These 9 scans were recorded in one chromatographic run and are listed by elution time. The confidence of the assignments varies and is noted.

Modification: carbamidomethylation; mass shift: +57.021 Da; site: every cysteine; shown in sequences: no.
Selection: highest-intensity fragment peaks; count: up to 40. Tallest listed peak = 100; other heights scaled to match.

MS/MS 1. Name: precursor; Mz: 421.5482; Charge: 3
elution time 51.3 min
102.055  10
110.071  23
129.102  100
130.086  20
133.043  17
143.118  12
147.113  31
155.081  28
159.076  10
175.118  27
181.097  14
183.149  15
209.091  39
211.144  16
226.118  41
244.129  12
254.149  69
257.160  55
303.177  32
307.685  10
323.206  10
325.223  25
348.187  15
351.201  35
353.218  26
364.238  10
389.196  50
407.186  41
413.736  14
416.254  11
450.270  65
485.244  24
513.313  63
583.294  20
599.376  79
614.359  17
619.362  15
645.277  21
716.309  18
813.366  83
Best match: PPGVVPACHNSK
How sure: very strong, 98%
Annotated peaks:
102.055  10 "?"
110.071  23 "imm H"
129.102  100 "y1-H2O+"
130.086  20 "y1-NH3+"
133.043  17 "imm C(cam)"
143.118  12 "?"
147.113  31 "y1+"
155.081  28 "?"
159.076  10 "?"
175.118  27 "?"
181.097  14 "?"
183.149  15 "?"
209.091  39 "?"
211.144  16 "?"
226.118  41 "?"
244.129  12 "?"
254.149  69 "PGV internal"
257.160  55 "?"
303.177  32 "?"
307.685  10 "?"
323.206  10 "a4+"
325.223  25 "?"
348.187  15 "y3+"
351.201  35 "b4+"
353.218  26 "PGVV internal"
364.238  10 "?"
389.196  50 "y11+++"
407.186  41 "y7++"
413.736  14 "?"
416.254  11 "?"
450.270  65 "b5+"
485.244  24 "y4+"
513.313  63 "?"
583.294  20 "y11++"
599.376  79 "?"
614.359  17 "?"
619.362  15 "?"
645.277  21 "y5+"
716.309  18 "y6+"
813.366  83 "y7+"

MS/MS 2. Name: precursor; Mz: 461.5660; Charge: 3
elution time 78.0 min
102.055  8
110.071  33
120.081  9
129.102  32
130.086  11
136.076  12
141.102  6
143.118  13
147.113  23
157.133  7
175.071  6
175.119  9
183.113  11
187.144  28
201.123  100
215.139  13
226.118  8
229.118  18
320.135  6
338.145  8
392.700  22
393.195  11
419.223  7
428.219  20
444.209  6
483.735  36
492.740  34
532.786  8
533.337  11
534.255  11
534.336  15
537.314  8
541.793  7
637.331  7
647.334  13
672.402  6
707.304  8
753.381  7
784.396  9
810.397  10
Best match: [+42.0106]-KDLEAHIDSANK
How sure: strong, 85%
Next best: none of these [very weak, 15%]
Annotated peaks:
102.055  8 "imm E"
110.071  33 "imm H"
120.081  9 "?"
129.102  32 "y1-H2O+"
130.086  11 "y1-NH3+"
136.076  12 "?"
141.102  6 "?"
143.118  13 "a1+"
147.113  23 "y1+"
157.133  7 "?"
175.071  6 "?"
175.119  9 "?"
183.113  11 "?"
187.144  28 "?"
201.123  100 "?"
215.139  13 "?"
226.118  8 "?"
229.118  18 "?"
320.135  6 "EAH-H2O internal"
338.145  8 "EAH internal"
392.700  22 "y7++"
393.195  11 "?"
419.223  7 "y4+"
428.219  20 "y8++"
444.209  6 "?"
483.735  36 "y9-H2O++"
492.740  34 "y9++"
532.786  8 "?"
533.337  11 "?"
534.255  11 "y5+"
534.336  15 "?"
537.314  8 "?"
541.793  7 "?"
637.331  7 "?"
647.334  13 "y6+"
672.402  6 "?"
707.304  8 "?"
753.381  7 "?"
784.396  9 "y7+"
810.397  10 "?"

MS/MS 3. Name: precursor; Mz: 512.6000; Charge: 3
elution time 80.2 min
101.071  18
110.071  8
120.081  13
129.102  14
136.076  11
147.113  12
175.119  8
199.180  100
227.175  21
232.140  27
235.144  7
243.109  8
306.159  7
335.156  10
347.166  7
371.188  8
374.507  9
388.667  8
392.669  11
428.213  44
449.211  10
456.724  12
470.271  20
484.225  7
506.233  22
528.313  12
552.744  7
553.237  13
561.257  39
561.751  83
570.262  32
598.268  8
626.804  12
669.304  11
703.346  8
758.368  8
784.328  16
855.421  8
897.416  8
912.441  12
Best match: [+42.0106]-KLIQNLDANHDGR
How sure: strong, 85%
Next best: none of these [very weak, 15%]
Annotated peaks:
101.071  18 "imm Q"
110.071  8 "imm H"
120.081  13 "?"
129.102  14 "?"
136.076  11 "?"
147.113  12 "?"
175.119  8 "y1+"
199.180  100 "LI-CO internal"
227.175  21 "LI internal"
232.140  27 "y2+"
235.144  7 "?"
243.109  8 "QN internal"
306.159  7 "?"
335.156  10 "y6++"
347.166  7 "y3+"
371.188  8 "?"
374.507  9 "?"
388.667  8 "?"
392.669  11 "y7++"
428.213  44 "?"
449.211  10 "y8++"
456.724  12 "?"
470.271  20 "?"
484.225  7 "y4+"
506.233  22 "y9++"
528.313  12 "?"
552.744  7 "?"
553.237  13 "?"
561.257  39 "y10-H2O++"
561.751  83 "y10-NH3++"
570.262  32 "y10++"
598.268  8 "y5+"
626.804  12 "y11++"
669.304  11 "y6+"
703.346  8 "?"
758.368  8 "?"
784.328  16 "y7+"
855.421  8 "?"
897.416  8 "y8+"
912.441  12 "?"

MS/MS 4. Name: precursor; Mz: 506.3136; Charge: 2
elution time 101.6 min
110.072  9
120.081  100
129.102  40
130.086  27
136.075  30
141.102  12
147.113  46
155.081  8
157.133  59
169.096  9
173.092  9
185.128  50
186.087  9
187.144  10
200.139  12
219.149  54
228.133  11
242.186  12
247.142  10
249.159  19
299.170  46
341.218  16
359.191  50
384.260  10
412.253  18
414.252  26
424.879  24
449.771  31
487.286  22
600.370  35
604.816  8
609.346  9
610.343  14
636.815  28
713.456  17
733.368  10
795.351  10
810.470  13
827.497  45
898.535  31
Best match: IANLLKPDK
How sure: moderate, 75%
Next best: LANILKPN[+0.9840]K [very weak, 10%]
Annotated peaks under the best match:
110.072  9 "?"
120.081  100 "?"
129.102  40 "y1-H2O+"
130.086  27 "y1-NH3+"
136.075  30 "?"
141.102  12 "?"
147.113  46 "y1+"
155.081  8 "?"
157.133  59 "a2+"
169.096  9 "?"
173.092  9 "?"
185.128  50 "b2+"
186.087  9 "AN internal"
187.144  10 "?"
200.139  12 "NL-CO internal"
219.149  54 "?"
228.133  11 "NL internal"
242.186  12 "LK internal"
247.142  10 "?"
249.159  19 "?"
299.170  46 "b3+"
341.218  16 "NLL internal"
359.191  50 "y3+"
384.260  10 "a4+"
412.253  18 "b4+"
414.252  26 "y7++"
424.879  24 "?"
449.771  31 "y8++"
487.286  22 "y4+"
600.370  35 "y5+"
604.816  8 "?"
609.346  9 "?"
610.343  14 "?"
636.815  28 "?"
713.456  17 "y6+"
733.368  10 "?"
795.351  10 "?"
810.470  13 "y7-NH3+"
827.497  45 "y7+"
898.535  31 "y8+"

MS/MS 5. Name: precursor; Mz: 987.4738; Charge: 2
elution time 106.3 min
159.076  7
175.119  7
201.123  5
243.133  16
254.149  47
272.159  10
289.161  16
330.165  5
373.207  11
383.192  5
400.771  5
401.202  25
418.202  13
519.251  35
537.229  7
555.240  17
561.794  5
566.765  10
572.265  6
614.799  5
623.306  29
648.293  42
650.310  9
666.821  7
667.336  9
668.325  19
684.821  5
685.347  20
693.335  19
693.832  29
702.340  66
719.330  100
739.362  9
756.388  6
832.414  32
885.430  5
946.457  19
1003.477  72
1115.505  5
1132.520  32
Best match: [-17.0265]-QLSMKASLEGNLAETENR
How sure: strong, 90%
Annotated peaks:
159.076  7 "AS internal"
175.119  7 "y1+"
201.123  5 "LS internal"
243.133  16 "LE internal"
254.149  47 "ASL-H2O internal"
272.159  10 "ASL internal"
289.161  16 "y2+"
330.165  5 "SLE internal"
373.207  11 "?"
383.192  5 "?"
400.771  5 "?"
401.202  25 "ASLE internal"
418.202  13 "y3+"
519.251  35 "y4+"
537.229  7 "?"
555.240  17 "?"
561.794  5 "?"
566.765  10 "y10++"
572.265  6 "?"
614.799  5 "?"
623.306  29 "y11++"
648.293  42 "y5+"
650.310  9 "?"
666.821  7 "y12++"
667.336  9 "?"
668.325  19 "?"
684.821  5 "?"
685.347  20 "?"
693.335  19 "y13-H2O++"
693.832  29 "y13-NH3++"
702.340  66 "y13++"
719.330  100 "y6+"
739.362  9 "?"
756.388  6 "?"
832.414  32 "y7+"
885.430  5 "?"
946.457  19 "y8+"
1003.477  72 "y9+"
1115.505  5 "?"
1132.520  32 "y10+"

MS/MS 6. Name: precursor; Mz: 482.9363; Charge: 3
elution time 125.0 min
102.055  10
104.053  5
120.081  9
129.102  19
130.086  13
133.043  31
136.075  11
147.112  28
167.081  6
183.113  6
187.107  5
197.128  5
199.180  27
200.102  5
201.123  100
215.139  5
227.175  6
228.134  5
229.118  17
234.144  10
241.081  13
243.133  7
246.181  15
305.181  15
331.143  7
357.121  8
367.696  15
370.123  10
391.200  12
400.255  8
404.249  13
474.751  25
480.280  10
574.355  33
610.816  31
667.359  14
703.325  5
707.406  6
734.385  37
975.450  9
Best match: LLMNQLCGSALVK
How sure: strong, 90%
Annotated peaks:
102.055  10 "?"
104.053  5 "imm M"
120.081  9 "?"
129.102  19 "y1-H2O+"
130.086  13 "y1-NH3+"
133.043  31 "imm C(cam)"
136.075  11 "?"
147.112  28 "y1+"
167.081  6 "?"
183.113  6 "?"
187.107  5 "?"
197.128  5 "?"
199.180  27 "a2+"
200.102  5 "?"
201.123  100 "?"
215.139  5 "?"
227.175  6 "b2+"
228.134  5 "?"
229.118  17 "?"
234.144  10 "?"
241.081  13 "?"
243.133  7 "?"
246.181  15 "y2+"
305.181  15 "?"
331.143  7 "LCG internal"
357.121  8 "?"
367.696  15 "y7++"
370.123  10 "?"
391.200  12 "?"
400.255  8 "?"
404.249  13 "?"
474.751  25 "?"
480.280  10 "?"
574.355  33 "y6+"
610.816  31 "?"
667.359  14 "?"
703.325  5 "?"
707.406  6 "?"
734.385  37 "y7+"
975.450  9 "?"

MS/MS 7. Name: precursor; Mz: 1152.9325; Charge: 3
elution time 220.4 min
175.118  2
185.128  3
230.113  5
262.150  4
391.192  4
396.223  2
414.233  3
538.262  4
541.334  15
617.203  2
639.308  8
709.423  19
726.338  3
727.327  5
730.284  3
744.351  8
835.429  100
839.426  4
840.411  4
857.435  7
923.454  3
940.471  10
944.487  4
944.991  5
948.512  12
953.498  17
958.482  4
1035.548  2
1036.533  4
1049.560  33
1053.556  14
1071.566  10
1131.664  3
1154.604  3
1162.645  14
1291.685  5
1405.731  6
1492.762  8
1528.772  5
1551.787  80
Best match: LSPEGTLTVEAPMPKLATQSNEITIPVTFESR
How sure: strong, 90%
Annotated peaks:
175.118  2 "y1+"
185.128  3 "LA internal"
230.113  5 "TQ internal"
262.150  4 "y2+"
391.192  4 "y3+"
396.223  2 "?"
414.233  3 "LATQ internal"
538.262  4 "y4+"
541.334  15 "?"
617.203  2 "?"
639.308  8 "y5+"
709.423  19 "?"
726.338  3 "?"
727.327  5 "?"
730.284  3 "?"
744.351  8 "?"
835.429  100 "y7+"
839.426  4 "?"
840.411  4 "?"
857.435  7 "?"
923.454  3 "?"
940.471  10 "?"
944.487  4 "y17-H2O++"
944.991  5 "y17-NH3++"
948.512  12 "y8+"
953.498  17 "y17++"
958.482  4 "?"
1035.548  2 "?"
1036.533  4 "?"
1049.560  33 "y9+"
1053.556  14 "?"
1071.566  10 "?"
1131.664  3 "?"
1154.604  3 "?"
1162.645  14 "y10+"
1291.685  5 "y11+"
1405.731  6 "y12+"
1492.762  8 "y13+"
1528.772  5 "?"
1551.787  80 "?"

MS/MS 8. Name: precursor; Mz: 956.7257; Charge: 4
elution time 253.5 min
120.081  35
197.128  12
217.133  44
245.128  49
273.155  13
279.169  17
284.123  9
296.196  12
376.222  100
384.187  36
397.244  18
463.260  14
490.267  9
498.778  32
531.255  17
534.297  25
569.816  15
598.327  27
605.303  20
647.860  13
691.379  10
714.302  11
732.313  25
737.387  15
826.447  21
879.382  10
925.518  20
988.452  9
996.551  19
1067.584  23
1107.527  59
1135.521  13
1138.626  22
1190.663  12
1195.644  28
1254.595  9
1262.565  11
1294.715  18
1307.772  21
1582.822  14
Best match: PVVTPFGQVAAAGVSSNPFMTGAPTGQFPTGSSSTNPFL
How sure: strong, 90%
Annotated peaks:
120.081  35 "imm F"
197.128  12 "b2+"
217.133  44 "PF-CO internal"
245.128  49 "PF internal"
273.155  13 "?"
279.169  17 "y2+"
284.123  9 "?"
296.196  12 "b3+"
376.222  100 "y3+"
384.187  36 "PTGQ internal"
397.244  18 "b4+"
463.260  14 "?"
490.267  9 "y4+"
498.778  32 "?"
531.255  17 "PTGQF internal"
534.297  25 "?"
569.816  15 "?"
598.327  27 "?"
605.303  20 "?"
647.860  13 "?"
691.379  10 "?"
714.302  11 "?"
732.313  25 "?"
737.387  15 "?"
826.447  21 "b8+"
879.382  10 "?"
925.518  20 "b9+"
988.452  9 "?"
996.551  19 "b10+"
1067.584  23 "b11+"
1107.527  59 "y11+"
1135.521  13 "?"
1138.626  22 "b12+"
1190.663  12 "?"
1195.644  28 "b13+"
1254.595  9 "y12+"
1262.565  11 "?"
1294.715  18 "b14+"
1307.772  21 "?"
1582.822  14 "b17+"

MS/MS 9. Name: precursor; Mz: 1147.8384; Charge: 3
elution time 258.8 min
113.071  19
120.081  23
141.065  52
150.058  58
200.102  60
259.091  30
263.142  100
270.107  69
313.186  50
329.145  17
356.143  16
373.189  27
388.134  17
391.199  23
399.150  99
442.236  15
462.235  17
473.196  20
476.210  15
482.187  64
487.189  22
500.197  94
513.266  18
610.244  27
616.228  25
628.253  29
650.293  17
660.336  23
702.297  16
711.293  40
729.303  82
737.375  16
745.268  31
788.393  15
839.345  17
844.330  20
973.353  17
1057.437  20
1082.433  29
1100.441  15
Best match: [+43.0058]-PEETQTQDQPMEEEEVETFAFQAEIAQLM
How sure: strong, 90%
Annotated peaks:
113.071  19 "a1+"
120.081  23 "imm F"
141.065  52 "b1+"
150.058  58 "y1+"
200.102  60 "QA internal"
259.091  30 "EE internal"
263.142  100 "y2+"
270.107  69 "b2+"
313.186  50 "IAQ internal"
329.145  17 "QAE internal"
356.143  16 "?"
373.189  27 "y3-H2O+"
388.134  17 "EEE internal"
391.199  23 "y3+"
399.150  99 "b3+"
442.236  15 "?"
462.235  17 "y4+"
473.196  20 "QTQD internal"
476.210  15 "FQAE internal"
482.187  64 "b4-H2O+"
487.189  22 "?"
500.197  94 "b4+"
513.266  18 "?"
610.244  27 "b5-H2O+"
616.228  25 "PMEEE internal"
628.253  29 "b5+"
650.293  17 "?"
660.336  23 "?"
702.297  16 "?"
711.293  40 "b6-H2O+"
729.303  82 "b6+"
737.375  16 "?"
745.268  31 "PMEEEE internal"
788.393  15 "?"
839.345  17 "b7-H2O+"
844.330  20 "?"
973.353  17 "?"
1057.437  20 "?"
1082.433  29 "b9-H2O+"
1100.441  15 "b9+"

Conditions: This sample is of Homo sapiens origin. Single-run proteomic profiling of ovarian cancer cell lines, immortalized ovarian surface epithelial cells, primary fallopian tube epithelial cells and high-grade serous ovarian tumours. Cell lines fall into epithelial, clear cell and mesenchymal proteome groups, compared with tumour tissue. Fragmentation technique: HCD.